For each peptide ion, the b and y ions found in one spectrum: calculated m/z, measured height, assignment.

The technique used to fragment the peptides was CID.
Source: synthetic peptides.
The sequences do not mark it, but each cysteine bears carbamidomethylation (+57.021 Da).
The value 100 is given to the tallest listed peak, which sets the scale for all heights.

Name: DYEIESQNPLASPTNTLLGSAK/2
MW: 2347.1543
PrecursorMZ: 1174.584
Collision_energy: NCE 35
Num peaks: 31
362.203 3 y4
408.140 3 b3
475.287 4 y5
521.224 3 b4
588.372 3 y6
650.267 5 b5
689.419 3 y7
737.299 3 b6
803.462 3 y8
849.955 1 y17²⁺
865.357 5 b7
904.510 1 y9
914.476 3 y18²⁺
971.018 2 y19²⁺
979.400 17 b8
1001.563 65 y10
1035.539 2 y20²⁺
1076.453 1 b9
1088.595 100 y11
1159.632 17 y12
1189.537 3 b10
1260.574 31 b11
1272.716 3 y13
1347.606 18 b12
1369.769 56 y14
1483.812 20 y15
1611.870 2 y16
1698.902 6 y17
1827.945 2 y18
1873.881 2 b17
1986.965 4 b18

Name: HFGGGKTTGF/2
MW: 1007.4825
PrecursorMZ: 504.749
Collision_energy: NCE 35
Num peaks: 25
166.086 18 y1
223.108 4 y2
277.153 6 y5²⁺
285.135 67 b2
292.651 2 b6²⁺
324.155 8 y3
334.174 2 y7²⁺
342.156 4 b3
343.174 2 b7²⁺
362.685 4 y8²⁺
393.698 4 b8²⁺
399.178 6 b4
422.209 37 b9²⁺
425.203 8 y4
436.219 6 y9²⁺
456.199 6 b5
553.298 4 y5
584.294 10 b6
610.320 4 y6
667.341 8 y7
685.342 2 b7
724.362 100 y8
786.389 2 b8
843.411 20 b9
871.431 33 y9

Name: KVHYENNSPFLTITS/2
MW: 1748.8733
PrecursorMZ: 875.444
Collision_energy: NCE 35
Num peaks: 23
365.230 2 b3
421.229 2 y4
528.293 4 b4
534.313 1 y5
608.791 2 b10²⁺
657.336 5 b5
665.333 15 b11²⁺
715.857 33 b12²⁺
771.378 2 b6
772.399 82 b13²⁺
778.435 9 y7
811.396 1 y14²⁺
822.923 100 b14²⁺
865.467 1 y8
885.421 3 b7
972.453 13 b8
1093.552 2 y10
1216.575 7 b10
1222.595 2 y11
1329.659 19 b11
1385.658 2 y12
1430.706 6 b12
1522.717 2 y13

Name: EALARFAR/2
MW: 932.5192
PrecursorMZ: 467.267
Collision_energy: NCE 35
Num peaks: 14
175.119 14 y1
201.087 5 b2
246.156 6 y2
310.685 3 y5²⁺
314.171 2 b3
367.227 8 y6²⁺
385.208 1 b4
393.224 19 y3
402.746 100 y7²⁺
541.309 5 b5
620.363 3 y5
688.378 3 b6
733.447 1 y6
759.415 26 b7

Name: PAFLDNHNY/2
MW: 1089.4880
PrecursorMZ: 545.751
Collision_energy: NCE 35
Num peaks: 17
169.097 16 b2
182.081 5 y1
296.124 8 y2
316.166 30 b3
398.193 8 b7²⁺
429.250 14 b4
433.183 7 y3
455.214 100 b8²⁺
461.706 5 y7²⁺
497.225 2 y8²⁺
658.320 2 b6
662.253 40 y5
775.337 34 y6
795.378 22 b7
909.421 4 b8
922.405 59 y7
993.442 12 y8

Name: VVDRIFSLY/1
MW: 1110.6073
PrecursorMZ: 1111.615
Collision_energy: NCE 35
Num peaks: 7
470.272 13 b4
583.356 3 b5
730.425 4 b6
798.451 100 y6
817.457 10 b7
913.478 9 y7
930.541 34 b8

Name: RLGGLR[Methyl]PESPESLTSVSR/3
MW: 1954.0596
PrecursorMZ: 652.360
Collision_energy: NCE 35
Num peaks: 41
224.629 5 y4²⁺
262.151 5 y2
270.192 3 b2
275.153 1 y5²⁺
327.214 3 b3
334.222 18 b6²⁺
361.219 7 y3
375.211 3 y7²⁺
382.748 6 b7²⁺
384.235 8 b4
439.733 6 y8²⁺
447.269 54 b8²⁺
448.251 35 y4
488.259 18 y9²⁺
490.785 15 b9²⁺
497.319 20 b5
531.775 12 y10²⁺
539.312 11 b10²⁺
549.299 28 y5
596.296 9 y11²⁺
603.833 37 b11²⁺
644.823 9 y12²⁺
662.383 9 y6
667.436 10 b6
703.891 20 b13²⁺
729.881 6 y13²⁺
749.415 40 y7
754.415 11 b14²⁺
786.423 5 y14²⁺
797.931 35 b15²⁺
814.934 7 y15²⁺
843.444 36 y16²⁺
847.465 54 b16²⁺
878.458 17 y8
890.981 38 b17²⁺
893.532 8 b8
899.987 100 y17²⁺
975.511 45 y9
1062.543 36 y10
1077.616 1 b10
1288.638 15 y12

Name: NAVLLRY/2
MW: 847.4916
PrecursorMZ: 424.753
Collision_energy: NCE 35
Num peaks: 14
182.081 12 y1
186.087 23 b2
285.156 59 b3
332.213 2 y5²⁺
334.216 10 b6²⁺
338.182 8 y2
367.732 1 y6²⁺
398.240 17 b4
451.266 30 y3
511.324 4 b5
564.350 100 y4
663.419 60 y5
667.425 23 b6
734.456 1 y6

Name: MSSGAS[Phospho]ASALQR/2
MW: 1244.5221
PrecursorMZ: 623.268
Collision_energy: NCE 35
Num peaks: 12
303.178 3 y2
416.262 4 y3
434.170 1 b5
487.299 4 y4
514.232 8 y10²⁺
557.748 2 y11²⁺
574.331 100 y5
601.169 2 b6
645.368 2 y6
812.366 3 y7
940.425 2 y9
1027.457 1 y10

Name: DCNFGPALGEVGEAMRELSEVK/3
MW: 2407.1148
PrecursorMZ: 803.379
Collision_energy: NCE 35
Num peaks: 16
276.065 5 b2
390.108 3 b3
537.176 11 b4
594.198 2 b5
624.816 1 y11²⁺
674.350 2 y12²⁺
738.872 2 y13²⁺
762.288 1 b7
767.383 16 y14²⁺
823.925 6 y15²⁺
859.443 2 y16²⁺
907.969 39 y17²⁺
936.480 100 y18²⁺
973.940 1 b18²⁺
1010.014 30 y19²⁺
1067.036 47 y20²⁺